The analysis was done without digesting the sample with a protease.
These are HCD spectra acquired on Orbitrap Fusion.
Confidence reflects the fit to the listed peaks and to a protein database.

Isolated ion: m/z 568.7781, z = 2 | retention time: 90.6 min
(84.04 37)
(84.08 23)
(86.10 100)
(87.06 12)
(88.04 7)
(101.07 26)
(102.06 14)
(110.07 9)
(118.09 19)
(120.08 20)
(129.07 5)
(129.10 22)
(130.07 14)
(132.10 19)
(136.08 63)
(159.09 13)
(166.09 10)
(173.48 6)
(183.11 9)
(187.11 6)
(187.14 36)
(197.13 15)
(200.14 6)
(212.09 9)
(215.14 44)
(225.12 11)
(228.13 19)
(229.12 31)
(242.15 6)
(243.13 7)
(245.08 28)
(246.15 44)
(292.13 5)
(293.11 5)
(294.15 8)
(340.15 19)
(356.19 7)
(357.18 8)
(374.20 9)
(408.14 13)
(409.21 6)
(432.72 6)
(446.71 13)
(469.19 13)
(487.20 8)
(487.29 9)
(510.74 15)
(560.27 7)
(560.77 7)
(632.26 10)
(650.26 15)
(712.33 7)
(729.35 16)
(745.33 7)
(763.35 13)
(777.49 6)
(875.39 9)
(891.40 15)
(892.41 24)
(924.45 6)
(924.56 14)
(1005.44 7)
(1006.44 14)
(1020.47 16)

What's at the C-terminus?
Residue: leucine or isoleucine (L/I).

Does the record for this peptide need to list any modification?
Nope.

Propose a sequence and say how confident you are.
ELDEYLQNL
Assignment confidence: 99%

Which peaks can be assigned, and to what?
imm(L/I) 86.10, imm(Y) 136.08, a2 215.14, y2 246.15, imm(E-H2O) 84.04, y2-NH3 229.12, int. DE 245.08, imm(Q) 101.07, b3-H2O 340.15, y1 132.10, y2-H2O 228.13, b5 650.26, b7 891.40, a1 102.06, int. DEY 408.14, b6 763.35, b4-H2O 469.19, imm(N) 87.06, b2-H2O 225.12, b5-H2O 632.26, y3 374.20, y4 487.29, y3-NH3 357.18, b4 487.20, p-NH3 2+ isotope 560.77, b8 1005.44, y3-H2O 356.19, imm(D) 88.04, b6-H2O 745.33, b2 243.13, p-NH3 2+ 560.27, int. LQ 242.15, int. EY 293.11

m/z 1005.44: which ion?
What appears at m/z 1005.44 is b8, namely the first 8 residues (ELDEYLQN), charge 1+.

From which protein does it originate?
Cytoplasmic dynein 2 heavy chain 1 (DYNC2H1, Q8NCM8), residues 1334 to 1342.